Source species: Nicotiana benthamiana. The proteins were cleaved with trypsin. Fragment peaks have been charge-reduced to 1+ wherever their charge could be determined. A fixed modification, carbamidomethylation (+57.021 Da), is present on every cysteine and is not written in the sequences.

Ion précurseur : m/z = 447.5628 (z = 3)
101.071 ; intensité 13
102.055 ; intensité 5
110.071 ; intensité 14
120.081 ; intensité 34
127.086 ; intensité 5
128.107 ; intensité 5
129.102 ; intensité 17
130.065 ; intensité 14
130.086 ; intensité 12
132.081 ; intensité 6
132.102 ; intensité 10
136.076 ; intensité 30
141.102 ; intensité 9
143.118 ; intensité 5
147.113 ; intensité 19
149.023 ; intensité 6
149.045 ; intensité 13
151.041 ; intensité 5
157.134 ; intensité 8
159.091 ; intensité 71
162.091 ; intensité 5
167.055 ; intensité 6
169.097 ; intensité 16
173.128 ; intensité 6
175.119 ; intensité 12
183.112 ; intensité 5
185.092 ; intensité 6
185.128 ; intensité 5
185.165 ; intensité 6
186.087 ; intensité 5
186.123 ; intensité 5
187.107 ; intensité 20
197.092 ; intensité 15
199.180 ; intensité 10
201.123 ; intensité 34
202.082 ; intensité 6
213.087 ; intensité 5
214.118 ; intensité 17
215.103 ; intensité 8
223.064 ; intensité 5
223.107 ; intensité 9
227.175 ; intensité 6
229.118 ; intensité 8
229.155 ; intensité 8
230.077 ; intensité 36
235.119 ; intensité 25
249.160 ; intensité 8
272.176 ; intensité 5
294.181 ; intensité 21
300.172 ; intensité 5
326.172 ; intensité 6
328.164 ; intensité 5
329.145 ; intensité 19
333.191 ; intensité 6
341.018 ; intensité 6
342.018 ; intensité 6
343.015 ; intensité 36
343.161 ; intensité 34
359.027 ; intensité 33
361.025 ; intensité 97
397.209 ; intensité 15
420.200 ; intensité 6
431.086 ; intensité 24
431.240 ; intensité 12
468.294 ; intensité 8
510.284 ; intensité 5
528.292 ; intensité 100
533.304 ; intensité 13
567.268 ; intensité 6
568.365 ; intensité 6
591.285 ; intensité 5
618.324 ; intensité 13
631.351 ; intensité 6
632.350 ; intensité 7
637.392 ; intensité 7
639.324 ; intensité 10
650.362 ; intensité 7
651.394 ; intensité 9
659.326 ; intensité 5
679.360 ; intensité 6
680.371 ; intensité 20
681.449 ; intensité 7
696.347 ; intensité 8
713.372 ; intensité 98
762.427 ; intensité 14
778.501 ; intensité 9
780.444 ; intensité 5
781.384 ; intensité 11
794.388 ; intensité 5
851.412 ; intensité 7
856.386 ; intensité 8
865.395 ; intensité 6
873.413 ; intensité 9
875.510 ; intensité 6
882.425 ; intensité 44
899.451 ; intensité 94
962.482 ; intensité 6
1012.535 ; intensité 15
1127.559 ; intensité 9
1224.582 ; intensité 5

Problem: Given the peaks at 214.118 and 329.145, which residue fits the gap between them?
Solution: The peaks are 115.027 apart, matching aspartate (D) with residue mass 115.027.

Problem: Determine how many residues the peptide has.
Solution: The peptide has 11 residues.

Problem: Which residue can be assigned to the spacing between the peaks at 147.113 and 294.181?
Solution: Between the peaks lies a gap of 147.068, matching phenylalanine (F), for which the residue mass is 147.068.

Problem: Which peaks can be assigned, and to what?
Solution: y1 +K = 147.113 | y2 +F = 294.181 | y3 +H = 431.240 | y4 +P = 528.292 | y6 +GQ = 713.372 | y7 +W = 899.451 | y8 +L = 1012.535 | y9 +D = 1127.559 | b2 +VN = 214.118 | b3 +D = 329.145 | y1-H2O = 129.102 | y1-NH3 = 130.086 | y4-H2O = 510.284 | y5-NH3 = 639.324 | y6-NH3 = 696.347 | y7-NH3 = 882.425 | y10-NH3 = 1224.582 | b2-NH3 = 197.092 | a2 = 186.123 | GQ internal = 186.087 | DL-CO internal = 201.123 | ND-CO internal = 202.082 | DL internal = 229.118 | ND internal = 230.077 | PH internal = 235.119 | LW-CO internal = 272.176 | LW internal = 300.172 | NDL internal = 343.161 | GQPH internal = 420.200 | Imm-Q = 101.071 | Imm-H = 110.071 | Imm-F = 120.081 | Imm-W = 159.091

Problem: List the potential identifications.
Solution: VNDLWGQPHFK
Conf.: almost certain